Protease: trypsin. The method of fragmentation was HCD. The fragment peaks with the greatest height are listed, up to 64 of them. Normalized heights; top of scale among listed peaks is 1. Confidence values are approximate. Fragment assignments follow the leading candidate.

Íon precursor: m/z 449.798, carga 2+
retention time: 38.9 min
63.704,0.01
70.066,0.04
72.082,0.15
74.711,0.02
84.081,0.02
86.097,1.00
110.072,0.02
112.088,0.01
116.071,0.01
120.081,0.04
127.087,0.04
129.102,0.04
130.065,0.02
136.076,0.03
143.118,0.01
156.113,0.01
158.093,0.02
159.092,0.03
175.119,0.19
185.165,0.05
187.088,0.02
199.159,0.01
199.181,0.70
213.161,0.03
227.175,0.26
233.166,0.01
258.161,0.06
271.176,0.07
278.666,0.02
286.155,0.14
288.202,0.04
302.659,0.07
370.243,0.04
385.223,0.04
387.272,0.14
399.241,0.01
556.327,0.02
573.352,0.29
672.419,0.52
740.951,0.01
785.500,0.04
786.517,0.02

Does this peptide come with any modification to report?
None to report.

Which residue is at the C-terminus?
Arginine, symbol R.

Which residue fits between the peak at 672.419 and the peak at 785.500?
A difference of 113.081 is observed; it matches leucine or isoleucine (L/I), residue mass 113.084.

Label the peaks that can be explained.
mz,ion
175.12,y1
288.20,y2
387.27,y3
573.35,y4
672.42,y5
785.50,y6
227.18,b2
158.09,y1-17
271.18,y2-17
370.24,y3-17
556.33,y4-17
278.67,y4-17^2
199.18,a2
185.17,internal IV-28
213.16,internal IV
258.16,internal VW-28
286.16,internal VW
385.22,internal VWV
399.24,internal IVW
72.08,imm V
86.10,imm L/I
112.09,imm R-17
159.09,imm W

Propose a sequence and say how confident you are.
LIVWVLR
Assignment confidence: 99%

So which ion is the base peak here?
m/z 86.097 is identified as imm L/I, representing the immonium ion of leucine or isoleucine.

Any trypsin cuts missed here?
No missed cleavages.

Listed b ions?
b2.

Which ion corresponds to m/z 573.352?
It is y4 at m/z 573.352: the last 4 residues (WVLR), charge 1+.